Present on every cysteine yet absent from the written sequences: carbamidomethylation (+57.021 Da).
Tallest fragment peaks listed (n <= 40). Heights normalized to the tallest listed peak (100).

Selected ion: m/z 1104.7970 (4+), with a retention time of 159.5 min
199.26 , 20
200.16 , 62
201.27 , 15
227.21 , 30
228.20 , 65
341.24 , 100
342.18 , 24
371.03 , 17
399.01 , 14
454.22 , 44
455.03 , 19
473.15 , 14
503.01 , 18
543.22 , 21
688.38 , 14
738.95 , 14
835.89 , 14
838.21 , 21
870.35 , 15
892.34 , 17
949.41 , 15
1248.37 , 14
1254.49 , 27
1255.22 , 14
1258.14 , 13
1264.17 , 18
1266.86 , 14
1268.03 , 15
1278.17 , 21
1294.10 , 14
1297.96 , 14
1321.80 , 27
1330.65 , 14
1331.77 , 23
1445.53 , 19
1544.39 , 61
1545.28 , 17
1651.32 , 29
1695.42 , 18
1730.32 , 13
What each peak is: 1330.65 -> y22++, 1651.32 -> y28++, 1730.32 -> y30++, 228.20 -> b2, 341.24 -> b3, 454.22 -> b4, 1331.77 -> b36+++, 892.34 -> y7-H2O, 200.16 -> a2, 455.03 -> b4 isotope
Shortlist:
- NILIMAGDEASTIAEIIEECGGLEKIEVLQQHENEDIYK as its M+1 isotope [0.55]
Neutral mass: 4415.159 Da (M+1 peak)

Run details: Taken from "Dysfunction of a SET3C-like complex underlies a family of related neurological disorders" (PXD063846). Organism: Mus musculus. Sample conditions: material: cells; treatment: bait: wild-type EGFP-ANKRD11. Proteins were subjected to digestion with trypsin. Ion dissociation was performed by HCD. MS2 resolution: low (0.5 m/z tolerance).